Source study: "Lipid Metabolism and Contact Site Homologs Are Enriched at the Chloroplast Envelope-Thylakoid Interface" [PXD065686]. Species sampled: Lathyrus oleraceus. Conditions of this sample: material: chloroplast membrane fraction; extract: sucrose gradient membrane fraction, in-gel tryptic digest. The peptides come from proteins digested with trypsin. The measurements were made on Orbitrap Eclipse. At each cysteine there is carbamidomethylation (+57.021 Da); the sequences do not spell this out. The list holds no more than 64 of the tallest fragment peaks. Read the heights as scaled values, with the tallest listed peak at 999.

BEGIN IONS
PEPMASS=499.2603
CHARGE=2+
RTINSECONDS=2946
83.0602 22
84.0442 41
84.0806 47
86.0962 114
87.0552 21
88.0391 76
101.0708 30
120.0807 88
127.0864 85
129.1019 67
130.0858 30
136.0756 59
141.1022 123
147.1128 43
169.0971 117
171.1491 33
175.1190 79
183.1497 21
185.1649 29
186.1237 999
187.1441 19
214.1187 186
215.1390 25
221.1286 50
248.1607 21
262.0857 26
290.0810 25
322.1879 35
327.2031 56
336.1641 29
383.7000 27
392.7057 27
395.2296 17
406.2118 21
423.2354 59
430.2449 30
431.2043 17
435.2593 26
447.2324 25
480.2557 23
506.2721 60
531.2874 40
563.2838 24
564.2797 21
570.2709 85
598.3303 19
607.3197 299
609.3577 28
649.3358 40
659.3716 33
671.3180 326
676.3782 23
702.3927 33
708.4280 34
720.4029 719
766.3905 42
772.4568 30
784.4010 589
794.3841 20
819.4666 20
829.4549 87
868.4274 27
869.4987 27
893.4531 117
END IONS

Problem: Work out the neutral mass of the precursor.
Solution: The calculation (m/z − 1.00728) × 2 returns 996.506 Da.

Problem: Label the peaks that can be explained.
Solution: 175.1190 is y1, 322.1879 is y2, 423.2354 is y3, 570.2709 is y4, 671.3180 is y5, 336.1641 is y5²⁺, 784.4010 is y6, 392.7057 is y6²⁺, 214.1187 is b2, 327.2031 is b3, 406.2118 is y3-NH3, 506.2721 is y4-CH4SO, 607.3197 is y5-CH4SO, 720.4029 is y6-CH4SO, 766.3905 is y6-H2O, 383.7000 is y6-H2O²⁺, 87.0552 is a1, 186.1237 is a2, 187.1441 is int LT-CO, 215.1390 is int LT, 86.0962 is immonium L/I, 120.0807 is immonium F

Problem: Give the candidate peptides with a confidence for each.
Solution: NVLTM(ox)TFR (almost certain)

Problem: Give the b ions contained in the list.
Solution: b2 and b3.

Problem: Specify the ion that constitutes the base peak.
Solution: The annotation at m/z 186.1237 is a2, which stands for the first 2 residues (NV), charge 1+, minus CO.

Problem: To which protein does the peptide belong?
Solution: Uncharacterized protein (KIW84_015369, A0A9D5BQC6, Pisum sativum), residues 168 to 175.

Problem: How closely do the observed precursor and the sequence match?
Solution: With a calculated m/z of 499.2604, the error comes to -0.2 ppm.